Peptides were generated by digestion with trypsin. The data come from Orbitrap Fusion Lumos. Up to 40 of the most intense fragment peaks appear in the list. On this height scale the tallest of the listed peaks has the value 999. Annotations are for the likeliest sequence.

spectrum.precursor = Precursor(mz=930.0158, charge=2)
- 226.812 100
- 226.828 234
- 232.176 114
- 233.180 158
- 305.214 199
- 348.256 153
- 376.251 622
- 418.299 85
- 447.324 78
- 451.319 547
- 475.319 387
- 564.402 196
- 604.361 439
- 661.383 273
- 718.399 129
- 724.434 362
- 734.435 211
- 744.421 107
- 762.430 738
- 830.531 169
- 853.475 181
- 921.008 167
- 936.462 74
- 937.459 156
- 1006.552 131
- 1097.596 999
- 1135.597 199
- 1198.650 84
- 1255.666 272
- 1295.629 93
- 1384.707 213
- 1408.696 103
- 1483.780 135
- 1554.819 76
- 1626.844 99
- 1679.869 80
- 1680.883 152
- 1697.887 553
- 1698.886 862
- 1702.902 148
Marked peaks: 451.319 [y1], 564.402 [y2], 724.434 [y3], 853.475 [y4], 1097.596 [y6], 1198.650 [y7], 1255.666 [y8], 1384.707 [y9], 1483.780 [y10], 376.251 [b1], 475.319 [b2], 604.361 [b3], 661.383 [b4], 762.430 [b5], 1006.552 [b7], 1135.597 [b8], 1295.629 [b9], 1408.696 [b10], 744.421 [b5-H2O], 348.256 [a1], 447.324 [a2], 734.435 [a5], 921.008 [precursor-H2O(2+)], 305.214 [whole tag]
Suggested sequence: (tmtpro)-AVEGTPFEC(cam)LK(tmtpro)
Est. probability: 99%
Mods: a TMTpro tag on the N-terminus, carbamidomethylation on C9 and a TMTpro tag on K11 | Molecular formula: C71[13C]14H137N15[15N]4O24S | Matched intensity: 68% | Observed mass: 1858.017 Da